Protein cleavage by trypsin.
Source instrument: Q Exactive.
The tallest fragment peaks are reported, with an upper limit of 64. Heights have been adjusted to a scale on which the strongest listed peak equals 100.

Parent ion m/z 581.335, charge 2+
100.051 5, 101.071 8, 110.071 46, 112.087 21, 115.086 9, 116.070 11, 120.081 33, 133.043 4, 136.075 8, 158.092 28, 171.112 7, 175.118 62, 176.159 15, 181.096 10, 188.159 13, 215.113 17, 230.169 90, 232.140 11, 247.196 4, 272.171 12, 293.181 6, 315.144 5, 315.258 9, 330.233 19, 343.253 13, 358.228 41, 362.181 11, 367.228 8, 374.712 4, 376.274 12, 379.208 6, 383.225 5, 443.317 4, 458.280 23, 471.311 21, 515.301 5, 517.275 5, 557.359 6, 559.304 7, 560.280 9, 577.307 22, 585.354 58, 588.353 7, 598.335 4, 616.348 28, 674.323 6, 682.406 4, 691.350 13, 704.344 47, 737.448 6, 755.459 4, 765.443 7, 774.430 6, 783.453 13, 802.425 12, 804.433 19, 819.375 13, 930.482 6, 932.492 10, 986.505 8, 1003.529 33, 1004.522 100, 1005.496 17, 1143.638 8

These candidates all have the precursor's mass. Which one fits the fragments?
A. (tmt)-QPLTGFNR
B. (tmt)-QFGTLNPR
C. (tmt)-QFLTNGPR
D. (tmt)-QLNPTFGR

The answer is D. b and y ion matches: 3 for A, 4 for B, 4 for C and 11 for D.

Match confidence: high, 99%
Identified fragments: 230.169 is cleaved tag; 175.118 is y1+; 585.354 is b3+; 358.228 is b1+; 120.081 is F immonium; 158.092 is y1-NH3+; 577.307 is y5+; 471.311 is b2+; 112.087 is R-NH3 immonium; 804.433 is y7+; 330.233 is a1+; 215.113 is y2-NH3+; 783.453 is b5+; 691.350 is y6+; 232.140 is y2+; 362.181 is y3-NH3+; 560.280 is y5-NH3+; 101.071 is Q immonium; 765.443 is b5-H2O+; 674.323 is y6-NH3+; 379.208 is y3+; 557.359 is a3+; 755.459 is a5+; 443.317 is a2+; 682.406 is b4+